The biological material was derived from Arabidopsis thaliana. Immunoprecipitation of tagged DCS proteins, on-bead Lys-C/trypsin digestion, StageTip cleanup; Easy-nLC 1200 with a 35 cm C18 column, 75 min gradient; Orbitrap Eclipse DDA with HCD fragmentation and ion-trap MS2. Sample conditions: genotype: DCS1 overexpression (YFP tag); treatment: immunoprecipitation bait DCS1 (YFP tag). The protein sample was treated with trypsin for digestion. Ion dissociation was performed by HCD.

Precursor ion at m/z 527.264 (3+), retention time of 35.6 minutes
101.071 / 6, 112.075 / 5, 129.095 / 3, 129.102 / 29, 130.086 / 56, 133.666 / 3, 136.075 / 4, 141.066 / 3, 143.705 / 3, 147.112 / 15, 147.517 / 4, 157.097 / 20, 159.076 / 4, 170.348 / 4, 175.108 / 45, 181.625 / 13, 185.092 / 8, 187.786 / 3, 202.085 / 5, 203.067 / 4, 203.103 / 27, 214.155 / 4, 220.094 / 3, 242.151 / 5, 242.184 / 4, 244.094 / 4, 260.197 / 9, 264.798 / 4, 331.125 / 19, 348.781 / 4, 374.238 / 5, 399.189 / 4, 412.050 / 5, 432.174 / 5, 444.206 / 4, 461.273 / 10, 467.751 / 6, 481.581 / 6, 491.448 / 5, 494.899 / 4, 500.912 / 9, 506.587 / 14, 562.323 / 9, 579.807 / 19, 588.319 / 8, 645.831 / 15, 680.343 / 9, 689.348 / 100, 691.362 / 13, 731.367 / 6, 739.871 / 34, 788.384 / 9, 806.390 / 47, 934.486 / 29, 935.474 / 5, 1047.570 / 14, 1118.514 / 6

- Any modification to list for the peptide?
  No, nothing to report.

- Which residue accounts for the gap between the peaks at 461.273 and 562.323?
  For a gap of 101.050, the match is threonine (T), with residue mass 101.048.

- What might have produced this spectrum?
  1) TTSDQLKDETSNLK 99%

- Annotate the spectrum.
  101.071: Q immonium | 129.102: y1-18 | 130.086: y1-17 | 147.112: y1 | 175.108: a2 | 185.092: b2-18 | 203.067: internal SD | 203.103: b2 | 214.155: internal QL-28 | 242.151: internal QL | 242.184: y2-18 | 244.094: internal DQ | 260.197: y2 | 331.125: internal SDQ | 374.238: y3 | 432.174: internal TSDQ | 444.206: internal SDQL | 461.273: y4 | 467.751: y8(2+) | 562.323: y5 | 579.807: y10-17(2+) | 588.319: y10(2+) | 645.831: y11(2+) | 680.343: y12-18(2+) | 689.348: y12(2+) | 691.362: y6 | 739.871: y13(2+) | 788.384: y7-18 | 806.390: y7 | 934.486: y8 | 1047.570: y9

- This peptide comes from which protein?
  COP1-interactive protein 1 (CIP1, F4JZY1), residues 252 to 265 (not unique: other genes encoding it, 4).

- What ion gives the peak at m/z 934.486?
  m/z: 934.486 | Ion: y8 | Description: the last 8 residues (KDETSNLK), charge 1+